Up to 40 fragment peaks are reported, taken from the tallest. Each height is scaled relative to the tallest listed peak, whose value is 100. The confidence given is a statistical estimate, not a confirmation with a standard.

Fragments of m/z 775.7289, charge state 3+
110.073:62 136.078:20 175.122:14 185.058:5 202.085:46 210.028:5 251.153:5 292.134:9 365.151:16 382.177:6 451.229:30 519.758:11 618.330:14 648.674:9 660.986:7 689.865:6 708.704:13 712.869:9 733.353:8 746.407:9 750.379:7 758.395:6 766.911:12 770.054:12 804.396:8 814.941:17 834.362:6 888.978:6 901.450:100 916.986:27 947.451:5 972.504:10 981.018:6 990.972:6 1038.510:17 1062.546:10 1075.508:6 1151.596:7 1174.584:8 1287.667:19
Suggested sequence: SNYQGFHIQVLHPADENTVR 0.99
Modified residues: none
Chemical formula: C102H153N31O32
Theoretical neutral mass: 2324.1298 Da
Intensity explained: 89%
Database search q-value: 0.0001
Protein match: N-acetyltransferase (BTBSAS_280016, A0A1D2K1M5)
Protein's organism: Brochothrix thermosphacta
Neutral mass: 2324.165 Da
Order not fixed by the main ion series: S1-N2, G5-F6, E16-V19
Matched peaks: {"y1": 175.122, "y5": 618.330, "y6": 733.353, "y7": 804.396, "y8": 901.450, "y8²⁺": 451.229, "y9": 1038.510, "y9²⁺": 519.758, "y10": 1151.596, "y12²⁺": 689.865, "y13²⁺": 746.407, "y14²⁺": 814.941, "y16²⁺": 916.986, "y17²⁺": 981.018, "y18²⁺": 1062.546, "y18³⁺": 708.704, "b2": 202.085, "b3": 365.151, "b7": 834.362, "b8": 947.451, "b9": 1075.508, "b10": 1174.584, "b11": 1287.667, "b12²⁺": 712.869, "y17-NH3²⁺": 972.504, "b2-NH3": 185.058, "precursor-NH3³⁺": 770.054, "internal HI": 251.153, "internal YQ": 292.134, "imm(H)": 110.073, "imm(Y)": 136.078}

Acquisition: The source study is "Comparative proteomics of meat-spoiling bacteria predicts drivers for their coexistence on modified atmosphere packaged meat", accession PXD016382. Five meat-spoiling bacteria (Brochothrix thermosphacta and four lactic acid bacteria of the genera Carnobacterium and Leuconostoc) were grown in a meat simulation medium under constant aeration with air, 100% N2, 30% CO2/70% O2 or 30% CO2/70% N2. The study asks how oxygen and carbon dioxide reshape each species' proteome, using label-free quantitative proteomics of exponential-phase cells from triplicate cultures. Experimental condition: material: bacterial cells; medium: meat simulation medium; time: exponential growth phase. The digesting enzyme was trypsin. How were the spectra acquired? On Q Exactive HF-X, using HCD.